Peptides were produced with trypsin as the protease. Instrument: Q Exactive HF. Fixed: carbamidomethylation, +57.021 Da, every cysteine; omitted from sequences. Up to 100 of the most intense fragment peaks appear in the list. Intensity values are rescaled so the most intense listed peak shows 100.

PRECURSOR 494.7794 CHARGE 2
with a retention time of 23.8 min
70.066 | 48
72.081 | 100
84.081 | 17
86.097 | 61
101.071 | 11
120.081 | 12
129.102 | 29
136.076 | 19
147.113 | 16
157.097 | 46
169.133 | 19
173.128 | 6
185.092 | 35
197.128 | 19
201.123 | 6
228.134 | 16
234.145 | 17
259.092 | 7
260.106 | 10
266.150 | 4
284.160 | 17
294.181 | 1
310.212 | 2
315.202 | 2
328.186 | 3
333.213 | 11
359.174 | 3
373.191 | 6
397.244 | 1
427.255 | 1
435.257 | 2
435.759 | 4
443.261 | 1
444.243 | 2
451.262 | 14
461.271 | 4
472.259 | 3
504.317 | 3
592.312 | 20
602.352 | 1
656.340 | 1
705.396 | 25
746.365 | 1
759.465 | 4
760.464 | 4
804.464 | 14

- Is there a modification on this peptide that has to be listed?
  None to report.

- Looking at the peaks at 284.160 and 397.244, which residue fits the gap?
  The gap comes to 113.084. The residue that fits is leucine or isoleucine (L/I), residue mass 113.084.

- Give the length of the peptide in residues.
  Length: 9 residues.

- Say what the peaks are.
  147.113 -> y1; 234.145 -> y2; 333.213 -> y3; 461.271 -> y4; 592.312 -> y5; 705.396 -> y6; 804.464 -> y7; 451.262 -> y8++; 185.092 -> b2; 284.160 -> b3; 397.244 -> b4; 656.340 -> b6; 129.102 -> y1-H2O; 315.202 -> y3-H2O; 443.261 -> y4-H2O; 444.243 -> y4-NH3; 266.150 -> b3-H2O; 157.097 -> a2; 169.133 -> int PV-CO; 197.128 -> int PV; 228.134 -> int QV; 260.106 -> int MQ; 310.212 -> int PVI; 359.174 -> int MQV; 373.191 -> int IMQ; 472.259 -> int VIMQ; 70.066 -> immonium P; 72.081 -> immonium V; 84.081 -> immonium K-NH3; 86.097 -> immonium L/I; 101.071 -> immonium Q

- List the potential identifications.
  SPVIMQVSK
Match probability: 99%

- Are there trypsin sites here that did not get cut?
  Missed sites: 0.